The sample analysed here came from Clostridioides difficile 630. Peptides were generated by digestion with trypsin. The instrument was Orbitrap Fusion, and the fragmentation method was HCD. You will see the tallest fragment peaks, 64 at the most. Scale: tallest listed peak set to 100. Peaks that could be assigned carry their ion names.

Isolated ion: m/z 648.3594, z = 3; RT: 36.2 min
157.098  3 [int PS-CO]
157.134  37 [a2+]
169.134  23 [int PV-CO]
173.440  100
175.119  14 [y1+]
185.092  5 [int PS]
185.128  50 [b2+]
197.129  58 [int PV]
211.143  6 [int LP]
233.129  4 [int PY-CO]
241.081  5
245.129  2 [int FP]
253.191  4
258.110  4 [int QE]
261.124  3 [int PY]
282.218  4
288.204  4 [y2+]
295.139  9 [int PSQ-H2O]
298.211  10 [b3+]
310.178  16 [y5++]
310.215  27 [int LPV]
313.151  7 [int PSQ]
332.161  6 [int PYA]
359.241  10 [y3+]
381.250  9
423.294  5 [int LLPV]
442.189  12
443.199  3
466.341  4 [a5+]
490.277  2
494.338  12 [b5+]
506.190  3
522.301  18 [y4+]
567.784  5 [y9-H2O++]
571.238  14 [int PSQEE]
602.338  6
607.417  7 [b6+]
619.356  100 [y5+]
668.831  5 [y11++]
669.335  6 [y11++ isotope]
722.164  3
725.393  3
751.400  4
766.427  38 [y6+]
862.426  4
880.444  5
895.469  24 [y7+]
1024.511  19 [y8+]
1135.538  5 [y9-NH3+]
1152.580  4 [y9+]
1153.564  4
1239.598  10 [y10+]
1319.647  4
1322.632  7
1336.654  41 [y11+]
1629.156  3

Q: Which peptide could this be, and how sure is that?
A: ALLPVIPSQEEFPYAIR
Estimated probability: 0.99
Alternatives: none

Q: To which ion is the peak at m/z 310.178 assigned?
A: mz=310.178; ion=y5++; description=the last 5 residues (PYAIR), charge 2+

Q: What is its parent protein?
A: Polyribonucleotide nucleotidyltransferase (pnp, Q18BI4), residues 412 to 428.